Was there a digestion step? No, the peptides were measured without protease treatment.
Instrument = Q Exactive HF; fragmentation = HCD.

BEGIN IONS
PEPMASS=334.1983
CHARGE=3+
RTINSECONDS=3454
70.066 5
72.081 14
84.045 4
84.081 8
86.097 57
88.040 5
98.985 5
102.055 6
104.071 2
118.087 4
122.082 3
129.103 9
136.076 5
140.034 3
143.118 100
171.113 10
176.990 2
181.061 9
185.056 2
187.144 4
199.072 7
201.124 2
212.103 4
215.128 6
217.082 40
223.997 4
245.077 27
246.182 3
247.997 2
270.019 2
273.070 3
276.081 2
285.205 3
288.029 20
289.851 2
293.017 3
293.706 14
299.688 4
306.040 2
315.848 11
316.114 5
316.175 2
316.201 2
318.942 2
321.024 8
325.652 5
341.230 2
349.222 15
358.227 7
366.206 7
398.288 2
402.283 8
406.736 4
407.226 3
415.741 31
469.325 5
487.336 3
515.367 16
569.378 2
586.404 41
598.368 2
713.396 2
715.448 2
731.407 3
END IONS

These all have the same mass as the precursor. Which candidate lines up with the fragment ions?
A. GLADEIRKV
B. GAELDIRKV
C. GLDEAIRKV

C, sequence GLDEAIRKV. Series b and y, matched ions: 6 for A, 4 for B and 10 for C.

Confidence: 99%
Peak annotations: [(72.08, "imm. V"), (84.05, "imm. E-H2O"), (84.08, "imm. K-NH3"), (86.10, "imm. L/I"), (88.04, "imm. D"), (102.06, "imm. E"), (118.09, "y1"), (143.12, "a2"), (171.11, "b2"), (217.08, "DE-CO internal"), (245.08, "DE internal"), (246.18, "y2"), (285.21, "RK internal"), (293.71, "y5++"), (316.11, "DEA internal"), (341.23, "AIR internal"), (349.22, "y6-H2O++"), (358.23, "y6++"), (398.29, "IRK internal"), (402.28, "y3"), (406.74, "y7-H2O++"), (407.23, "y7-NH3++"), (415.74, "y7++"), (469.33, "AIRK internal"), (515.37, "y4"), (569.38, "y5-NH3"), (586.40, "y5"), (715.45, "y6")]